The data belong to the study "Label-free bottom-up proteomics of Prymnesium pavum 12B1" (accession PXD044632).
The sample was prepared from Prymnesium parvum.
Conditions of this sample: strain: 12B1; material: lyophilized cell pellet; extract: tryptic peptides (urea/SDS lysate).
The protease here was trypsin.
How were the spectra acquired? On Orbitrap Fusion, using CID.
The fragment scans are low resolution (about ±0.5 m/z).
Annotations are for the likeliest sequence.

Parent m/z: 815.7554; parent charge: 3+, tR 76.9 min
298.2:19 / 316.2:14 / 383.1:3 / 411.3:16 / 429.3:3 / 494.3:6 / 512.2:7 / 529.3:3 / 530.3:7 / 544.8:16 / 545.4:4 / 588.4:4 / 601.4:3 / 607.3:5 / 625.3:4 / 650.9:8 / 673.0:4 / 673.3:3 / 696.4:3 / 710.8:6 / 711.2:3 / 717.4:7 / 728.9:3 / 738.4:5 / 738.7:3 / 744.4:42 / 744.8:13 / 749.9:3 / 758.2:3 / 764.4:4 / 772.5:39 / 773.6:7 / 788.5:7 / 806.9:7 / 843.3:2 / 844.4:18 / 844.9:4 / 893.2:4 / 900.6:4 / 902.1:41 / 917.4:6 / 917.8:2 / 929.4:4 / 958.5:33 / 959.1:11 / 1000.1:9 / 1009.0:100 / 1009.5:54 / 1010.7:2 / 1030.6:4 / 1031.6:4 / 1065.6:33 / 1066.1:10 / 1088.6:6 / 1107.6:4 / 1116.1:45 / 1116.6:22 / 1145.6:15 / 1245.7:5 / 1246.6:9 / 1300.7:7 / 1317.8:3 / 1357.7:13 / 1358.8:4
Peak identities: 772.5 is y8 | 900.6 is y9 | 1088.6 is y11 | 544.8 is y11^2 | 1300.7 is y13 | 650.9 is y13^2 | 728.9 is y14^2 | 844.4 is y16^2 | 902.1 is y17^2 | 958.5 is y18^2 | 1009.0 is y19^2 | 1065.6 is y20^2 | 1116.1 is y21^2 | 744.4 is y21^3 | 316.2 is b3 | 429.3 is b4 | 530.3 is b5 | 1145.6 is b10 | 1357.7 is b12 | 601.4 is y6-NH3 | 1000.1 is y19-H2O^2 | 298.2 is b3-H2O | 411.3 is b4-H2O | 512.2 is b5-H2O | 625.3 is b6-H2O | 1358.8 is b12 isotope
Top candidate: DVTITLDC(cam)ARPDSTKPGLLSSAK (near certain)
Modifications: carbamidomethylation on C8; Molecular formula: C103H177N29O37S; Explained intensity: 67%; Source protein: Uncharacterized protein (AB1Y20_001295, A0AB34K7E0)